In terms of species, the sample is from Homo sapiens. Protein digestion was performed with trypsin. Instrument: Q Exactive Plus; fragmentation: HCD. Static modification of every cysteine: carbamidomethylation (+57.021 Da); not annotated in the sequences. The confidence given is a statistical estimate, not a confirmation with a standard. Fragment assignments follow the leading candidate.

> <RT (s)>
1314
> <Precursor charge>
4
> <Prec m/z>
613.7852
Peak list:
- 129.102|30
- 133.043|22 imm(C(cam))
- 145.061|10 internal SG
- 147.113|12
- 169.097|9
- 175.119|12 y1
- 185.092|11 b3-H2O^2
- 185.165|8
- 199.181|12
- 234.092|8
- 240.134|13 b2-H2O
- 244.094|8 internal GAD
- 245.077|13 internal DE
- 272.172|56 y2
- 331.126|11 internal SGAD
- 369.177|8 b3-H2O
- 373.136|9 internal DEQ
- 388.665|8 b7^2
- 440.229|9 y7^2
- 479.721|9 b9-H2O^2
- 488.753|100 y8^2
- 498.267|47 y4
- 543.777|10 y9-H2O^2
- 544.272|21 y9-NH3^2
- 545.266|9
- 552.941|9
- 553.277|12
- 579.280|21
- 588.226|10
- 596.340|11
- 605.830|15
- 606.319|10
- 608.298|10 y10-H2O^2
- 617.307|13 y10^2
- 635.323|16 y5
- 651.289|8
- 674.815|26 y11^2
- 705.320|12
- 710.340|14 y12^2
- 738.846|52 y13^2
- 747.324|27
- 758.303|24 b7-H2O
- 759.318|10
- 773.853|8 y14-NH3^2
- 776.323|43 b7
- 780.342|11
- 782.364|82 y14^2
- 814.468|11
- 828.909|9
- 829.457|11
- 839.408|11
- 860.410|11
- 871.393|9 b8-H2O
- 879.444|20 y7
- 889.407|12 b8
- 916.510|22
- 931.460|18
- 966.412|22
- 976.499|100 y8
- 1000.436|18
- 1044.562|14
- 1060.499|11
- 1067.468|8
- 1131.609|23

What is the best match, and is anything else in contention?
EKESACALSGADEQPPFHPEPR, probability 99%

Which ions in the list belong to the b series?
b7 and b8.

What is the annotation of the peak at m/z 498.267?
That's y4 at m/z 498.267, in other words the last 4 residues (PEPR), charge 1+.

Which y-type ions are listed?
y1, y2, y4, y5, y7, y8, y10, y11, y12, y13 and y14.